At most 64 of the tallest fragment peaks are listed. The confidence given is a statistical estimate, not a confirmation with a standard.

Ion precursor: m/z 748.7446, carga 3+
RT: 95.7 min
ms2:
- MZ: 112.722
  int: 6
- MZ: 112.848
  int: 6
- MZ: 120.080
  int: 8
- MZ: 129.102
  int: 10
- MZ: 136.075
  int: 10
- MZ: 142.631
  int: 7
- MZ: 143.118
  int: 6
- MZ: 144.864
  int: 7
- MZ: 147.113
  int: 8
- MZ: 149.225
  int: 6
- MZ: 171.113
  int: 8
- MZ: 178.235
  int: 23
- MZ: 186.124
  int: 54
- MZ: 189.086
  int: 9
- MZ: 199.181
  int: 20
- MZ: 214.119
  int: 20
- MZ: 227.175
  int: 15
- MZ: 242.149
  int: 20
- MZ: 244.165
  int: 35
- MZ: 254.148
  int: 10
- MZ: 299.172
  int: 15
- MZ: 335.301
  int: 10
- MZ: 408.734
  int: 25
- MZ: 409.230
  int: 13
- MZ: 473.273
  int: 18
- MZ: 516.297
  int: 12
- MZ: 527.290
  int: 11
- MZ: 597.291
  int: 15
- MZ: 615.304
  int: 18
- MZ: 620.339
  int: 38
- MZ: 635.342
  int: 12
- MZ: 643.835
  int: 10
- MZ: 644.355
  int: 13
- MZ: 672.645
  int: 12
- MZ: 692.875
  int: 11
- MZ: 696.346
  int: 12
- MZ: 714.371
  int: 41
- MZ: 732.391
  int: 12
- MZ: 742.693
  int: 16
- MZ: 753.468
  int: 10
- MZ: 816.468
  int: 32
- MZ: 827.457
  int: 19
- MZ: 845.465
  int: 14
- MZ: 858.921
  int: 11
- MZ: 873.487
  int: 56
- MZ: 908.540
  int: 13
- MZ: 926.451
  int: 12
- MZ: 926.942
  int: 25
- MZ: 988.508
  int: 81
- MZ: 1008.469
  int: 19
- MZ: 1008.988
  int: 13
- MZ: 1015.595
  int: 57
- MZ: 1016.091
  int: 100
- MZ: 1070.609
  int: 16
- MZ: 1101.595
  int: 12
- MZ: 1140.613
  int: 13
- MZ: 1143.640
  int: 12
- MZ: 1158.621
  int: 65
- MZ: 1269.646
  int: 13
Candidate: STTELTVILQGLDGPVFTQPK
Match confidence: 0.99
Modified residues: none; Chemical formula: C101H166N24O33; Theoretical neutral mass: 2243.2049 Da; Cleavages seen: 13 of 20; Residues whose order the peaks leave open: S1-T2, T3-V7, P15-V16, T18-Q19
Identified fragments: 147.113 is y1 +K | 244.165 is y2 +P | 473.273 is y4 +TQ | 620.339 is y5 +F | 816.468 is y7 +PV | 408.734 is y7++ | 873.487 is y8 +G | 988.508 is y9 +D | 1101.595 is y10 +L | 1158.621 is y11 +G | 643.835 is y12++ +Q | 189.086 is b2 +ST | 732.391 is b7 | 845.465 is b8 +I | 1143.640 is b11 +LQG | 129.102 is y1-H2O | 1140.613 is y11-H2O | 1269.646 is y12-NH3 | 615.304 is b6-H2O | 714.371 is b7-H2O | 827.457 is b8-H2O | 143.118 is internal GL-CO | 171.113 is internal GL | 199.181 is internal IL-CO | 227.175 is internal IL | 242.149 is internal LQ | 299.172 is internal LQG | 120.080 is imm(F)

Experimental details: Protein digestion was performed with trypsin. The instrument was Orbitrap Fusion Lumos, and the fragmentation method was HCD.